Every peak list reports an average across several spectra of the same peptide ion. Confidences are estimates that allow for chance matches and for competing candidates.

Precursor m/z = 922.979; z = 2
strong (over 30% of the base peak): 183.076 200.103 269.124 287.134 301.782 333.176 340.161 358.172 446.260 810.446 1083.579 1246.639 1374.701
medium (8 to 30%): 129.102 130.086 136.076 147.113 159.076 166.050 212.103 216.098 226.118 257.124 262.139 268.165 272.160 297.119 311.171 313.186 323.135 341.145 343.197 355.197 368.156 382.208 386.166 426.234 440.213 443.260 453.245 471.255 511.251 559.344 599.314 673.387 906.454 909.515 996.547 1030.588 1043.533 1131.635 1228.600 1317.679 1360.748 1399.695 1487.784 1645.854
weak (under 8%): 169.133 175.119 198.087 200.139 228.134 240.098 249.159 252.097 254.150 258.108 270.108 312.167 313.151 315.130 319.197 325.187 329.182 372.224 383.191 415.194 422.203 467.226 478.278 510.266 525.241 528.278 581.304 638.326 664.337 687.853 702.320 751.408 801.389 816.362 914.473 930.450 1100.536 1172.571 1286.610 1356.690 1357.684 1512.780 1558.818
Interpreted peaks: 147.11 = y(1), 262.14 = y(2), 333.18 = y(3), 446.26 = y(4), 559.34 = y(5), 673.39 = y(6), 810.45 = y(7), 909.52 = y(8), 996.55 = y(9), 1083.58 = y(10), 1246.64 = y(11), 1317.68 = y(12), 1374.70 = y(13), 687.85 = y(13) 2+, 1487.78 = y(14), 1558.82 = y(15), 1645.85 = y(16), 200.10 = b(2), 287.13 = b(3), 358.17 = b(4), 471.26 = b(5), 528.28 = b(6), 599.31 = b(7), 1172.57 = b(12), 1286.61 = b(13), 1399.70 = b(14), 1512.78 = b(15), 129.10 = y(1)-H2O, 130.09 = y(1)-NH3, 1356.69 = y(13)-H2O, 1357.68 = y(13)-NH3, 183.08 = b(2)-NH3, 269.12 = b(3)-H2O, 270.11 = b(3)-NH3, 340.16 = b(4)-H2O, 341.15 = b(4)-NH3, 453.25 = b(5)-H2O, 510.27 = b(6)-H2O, 511.25 = b(6)-NH3, 581.30 = b(7)-H2O, 443.26 = a(5), 914.47 = precursor-NH3 2+, 159.08 = SA internal, 198.09 = QS-H2O internal, 200.14 = NI-CO internal, 216.10 = QS internal, 228.13 = NI internal, 254.15 = SAL-H2O internal, 272.16 = SAL internal, 313.19 = ALGA internal, 329.18 = SALG internal, 478.28 = HNII internal, 136.08 = imm(Y)
Best candidate: AQSALGAYSSVHNIIADK, probability 0.99
Modified residues: none | Chemical formula: C80H129N23O27 | Bonds covered: 16 of 17

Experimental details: Sample source (organism): Escherichia coli. Ion dissociation was performed by HCD.